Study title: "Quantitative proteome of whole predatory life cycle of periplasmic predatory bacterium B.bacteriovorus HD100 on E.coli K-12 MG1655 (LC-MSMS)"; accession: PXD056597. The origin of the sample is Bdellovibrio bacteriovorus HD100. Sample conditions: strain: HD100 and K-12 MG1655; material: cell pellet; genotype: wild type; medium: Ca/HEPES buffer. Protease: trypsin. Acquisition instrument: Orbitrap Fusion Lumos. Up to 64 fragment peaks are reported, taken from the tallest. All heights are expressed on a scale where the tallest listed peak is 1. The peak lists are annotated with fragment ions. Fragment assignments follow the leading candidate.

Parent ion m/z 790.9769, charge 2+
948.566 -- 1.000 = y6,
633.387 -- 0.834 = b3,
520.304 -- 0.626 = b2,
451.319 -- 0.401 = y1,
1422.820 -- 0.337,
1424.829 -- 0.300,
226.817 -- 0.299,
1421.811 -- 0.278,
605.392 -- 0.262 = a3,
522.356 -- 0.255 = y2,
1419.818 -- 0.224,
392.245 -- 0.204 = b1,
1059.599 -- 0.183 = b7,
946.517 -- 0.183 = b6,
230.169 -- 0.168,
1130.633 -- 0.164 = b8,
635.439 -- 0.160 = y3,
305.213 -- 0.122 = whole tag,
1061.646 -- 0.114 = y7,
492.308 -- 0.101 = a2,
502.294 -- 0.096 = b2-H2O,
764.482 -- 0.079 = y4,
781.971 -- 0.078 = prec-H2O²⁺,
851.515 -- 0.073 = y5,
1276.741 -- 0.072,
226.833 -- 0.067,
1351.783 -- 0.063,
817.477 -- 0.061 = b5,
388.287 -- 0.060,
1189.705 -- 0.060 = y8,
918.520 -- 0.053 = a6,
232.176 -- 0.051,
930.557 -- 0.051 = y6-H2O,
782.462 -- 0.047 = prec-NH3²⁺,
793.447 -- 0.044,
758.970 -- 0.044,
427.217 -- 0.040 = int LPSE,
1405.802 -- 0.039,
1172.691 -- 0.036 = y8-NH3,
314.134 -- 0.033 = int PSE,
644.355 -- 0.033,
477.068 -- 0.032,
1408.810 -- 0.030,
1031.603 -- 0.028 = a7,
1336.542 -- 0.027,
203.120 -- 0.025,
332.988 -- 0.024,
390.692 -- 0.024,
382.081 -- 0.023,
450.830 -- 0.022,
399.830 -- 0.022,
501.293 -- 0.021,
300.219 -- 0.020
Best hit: [TMTpro]-SQLPSELAK[TMTpro], probability 99%
Elemental formula: C58[13C]14H123N13[15N]4O21 | Precursor error: -2.4 ppm | Explained intensity: 69% | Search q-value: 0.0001 | Observed mass: 1579.939 Da